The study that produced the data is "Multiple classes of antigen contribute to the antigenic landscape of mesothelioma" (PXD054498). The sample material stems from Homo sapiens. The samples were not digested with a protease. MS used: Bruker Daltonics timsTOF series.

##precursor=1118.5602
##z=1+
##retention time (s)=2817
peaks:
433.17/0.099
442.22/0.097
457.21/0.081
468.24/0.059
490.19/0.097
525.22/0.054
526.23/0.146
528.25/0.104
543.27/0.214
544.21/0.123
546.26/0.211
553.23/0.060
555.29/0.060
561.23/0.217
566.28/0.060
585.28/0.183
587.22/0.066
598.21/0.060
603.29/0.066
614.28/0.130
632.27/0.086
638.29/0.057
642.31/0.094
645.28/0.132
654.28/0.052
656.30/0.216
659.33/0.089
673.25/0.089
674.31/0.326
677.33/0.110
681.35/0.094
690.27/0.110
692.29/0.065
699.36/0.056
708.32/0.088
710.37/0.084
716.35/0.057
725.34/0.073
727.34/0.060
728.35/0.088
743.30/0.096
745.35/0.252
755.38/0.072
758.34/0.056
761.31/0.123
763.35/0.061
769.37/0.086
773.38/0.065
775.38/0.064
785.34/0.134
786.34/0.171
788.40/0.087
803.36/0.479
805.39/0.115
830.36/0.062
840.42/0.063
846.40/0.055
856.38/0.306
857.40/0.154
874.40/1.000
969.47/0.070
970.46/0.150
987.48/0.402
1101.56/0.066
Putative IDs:
#1 IEAQTMEALL - confident
Elemental formula: C48H83N11O17S | Calculated mass: 1117.5689 Da | Mass error: -14.3 ppm | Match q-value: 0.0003 | Protein: Ribosome-binding protein 1 (RRBP1, Q9P2E9) | Taxon: Homo sapiens | Residues whose order the peaks leave open: I1-A3
Matched peaks:
433.17,internal TMEA
442.22,b4+
490.19,internal QTME
526.23,b5-NH3+
543.27,b5+
656.30,b6-H2O+
659.33,y6-H2O+
674.31,b6+
677.33,y6+
785.34,b7-H2O+
786.34,b7-NH3+
788.40,y7-NH3+
803.36,b7+
805.39,y7+
846.40,a8+
856.38,b8-H2O+
874.40,b8+
969.47,b9-H2O+
970.46,b9-NH3+
987.48,b9+
1101.56,prec-NH3+